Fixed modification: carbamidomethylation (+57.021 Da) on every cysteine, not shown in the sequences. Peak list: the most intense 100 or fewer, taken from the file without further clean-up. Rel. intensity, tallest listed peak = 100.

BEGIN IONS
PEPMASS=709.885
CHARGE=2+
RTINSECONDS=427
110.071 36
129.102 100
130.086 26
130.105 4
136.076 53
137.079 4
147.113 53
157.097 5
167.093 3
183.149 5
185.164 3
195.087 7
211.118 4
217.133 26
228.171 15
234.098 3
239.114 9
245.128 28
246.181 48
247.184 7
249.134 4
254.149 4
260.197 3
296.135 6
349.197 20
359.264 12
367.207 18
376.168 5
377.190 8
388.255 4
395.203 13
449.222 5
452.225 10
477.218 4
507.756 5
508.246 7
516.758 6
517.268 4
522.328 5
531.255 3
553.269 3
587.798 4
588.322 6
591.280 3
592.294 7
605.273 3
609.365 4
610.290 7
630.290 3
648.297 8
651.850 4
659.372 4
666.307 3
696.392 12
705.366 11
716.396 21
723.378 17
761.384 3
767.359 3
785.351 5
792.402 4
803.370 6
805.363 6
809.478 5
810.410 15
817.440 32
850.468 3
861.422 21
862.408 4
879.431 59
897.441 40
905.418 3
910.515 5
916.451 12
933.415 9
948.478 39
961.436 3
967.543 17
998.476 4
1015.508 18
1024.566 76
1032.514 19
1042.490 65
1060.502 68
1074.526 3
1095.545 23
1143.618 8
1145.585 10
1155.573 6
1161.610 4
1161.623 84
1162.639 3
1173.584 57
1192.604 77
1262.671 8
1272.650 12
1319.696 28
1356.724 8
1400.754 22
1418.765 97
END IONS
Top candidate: VGTHGGTLSSYIVK
Estimated confidence: 99%
Chemical formula: C63H103N17O20; Calculated mass: 1417.7565 Da; Matched intensity: 69%; Cleavages seen: 13 of 13; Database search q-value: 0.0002; Neutral mass: 1417.755 Da
Fragment assignments: 147.113 = y1, 246.181 = y2, 359.264 = y3, 522.328 = y4, 609.365 = y5, 696.392 = y6, 809.478 = y7, 910.515 = y8, 967.543 = y9, 1024.566 = y10, 1161.623 = y11, 1262.671 = y12, 1319.696 = y13, 157.097 = b2, 395.203 = b4, 452.225 = b5, 610.290 = b7, 723.378 = b8, 810.410 = b9, 897.441 = b10, 449.222 = b10²⁺, 1060.502 = b11, 1173.584 = b12, 1272.650 = b13, 130.086 = y1-NH3, 228.171 = y2-H2O, 1143.618 = y11-H2O, 377.190 = b4-H2O, 705.366 = b8-H2O, 792.402 = b9-H2O, 879.431 = b10-H2O, 1042.490 = b11-H2O, 1155.573 = b12-H2O, 129.102 = a2, 367.207 = a4, 1032.514 = a11, 1418.765 = prec, 167.093 = internal HG-CO, 195.087 = internal HG, 211.118 = internal TH-CO, 239.114 = internal TH, 296.135 = internal GTH, 110.071 = immonium H, 136.076 = immonium Y, 130.105 = a2 M+1, 137.079 = immonium Y M+1, 247.184 = y2 M+1

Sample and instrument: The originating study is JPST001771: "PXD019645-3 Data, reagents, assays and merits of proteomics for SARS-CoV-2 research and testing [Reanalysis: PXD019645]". The sample: material: cells. Digestion was done with trypsin. Source instrument: Orbitrap Fusion Lumos.